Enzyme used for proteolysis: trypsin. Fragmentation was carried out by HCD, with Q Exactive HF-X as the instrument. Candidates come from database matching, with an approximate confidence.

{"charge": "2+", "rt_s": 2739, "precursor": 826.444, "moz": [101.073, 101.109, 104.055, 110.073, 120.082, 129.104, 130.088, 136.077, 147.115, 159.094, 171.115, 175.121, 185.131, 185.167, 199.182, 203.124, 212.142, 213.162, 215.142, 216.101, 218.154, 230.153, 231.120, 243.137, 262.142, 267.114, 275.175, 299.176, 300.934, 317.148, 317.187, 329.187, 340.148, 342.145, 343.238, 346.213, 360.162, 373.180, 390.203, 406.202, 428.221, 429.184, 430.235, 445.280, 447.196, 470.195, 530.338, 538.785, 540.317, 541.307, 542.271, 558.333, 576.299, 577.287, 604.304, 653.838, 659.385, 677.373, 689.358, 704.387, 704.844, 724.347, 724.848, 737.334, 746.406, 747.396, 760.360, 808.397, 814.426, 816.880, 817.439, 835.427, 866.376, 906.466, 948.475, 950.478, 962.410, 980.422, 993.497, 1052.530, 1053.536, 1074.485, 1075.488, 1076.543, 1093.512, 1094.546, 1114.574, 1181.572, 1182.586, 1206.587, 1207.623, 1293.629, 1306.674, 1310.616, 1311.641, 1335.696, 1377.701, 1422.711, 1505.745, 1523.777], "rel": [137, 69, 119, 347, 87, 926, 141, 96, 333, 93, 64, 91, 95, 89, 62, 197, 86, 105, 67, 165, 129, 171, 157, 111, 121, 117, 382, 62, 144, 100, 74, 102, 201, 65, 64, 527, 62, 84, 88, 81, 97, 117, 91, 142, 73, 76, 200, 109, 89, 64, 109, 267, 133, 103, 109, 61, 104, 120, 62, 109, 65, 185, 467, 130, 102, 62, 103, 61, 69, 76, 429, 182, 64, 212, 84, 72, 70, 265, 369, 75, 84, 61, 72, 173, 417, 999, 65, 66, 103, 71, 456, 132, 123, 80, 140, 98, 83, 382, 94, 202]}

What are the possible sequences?
KTSQITSAMQMVAGAK
Chance of being right: 99%

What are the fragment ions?
y11	1094.546
y1-H2O	129.104
y4	346.213
y12	1207.623
b8	817.439
y3	275.175
y14	1422.711
y10	993.497
y1	147.115
b5	558.333
y9	906.466
y15	1523.777
a5	530.338
MV-CO internal	203.124
y8	835.427
b10	1076.543
b2	230.153
SQ internal	216.101
MV internal	231.120
y5	445.280
y1-NH3	130.088
Q immonium	101.073
y2	218.154
b12	1306.674
M immonium	104.055
y7	704.387
b10++	538.785
b11++	604.304
b6	659.385
y4-NH3	329.187
b7	746.406
TSQ internal	317.148
y13	1335.696
b4-NH3	428.221
b15	1505.745
TSQI internal	430.235
b5-H2O	540.317
b2-H2O	212.142
b13	1377.701
b3	317.187
a1	101.109
IT internal	215.142
b5-NH3	541.307
VA internal	171.115
b3-H2O	299.176
b13++	689.358
b12++	653.838

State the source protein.
ATP synthase gamma chain (atpG, A0AAW8R6J2, Carnobacterium divergens), residues 17 to 32; it is shared, with other genes numbering 1.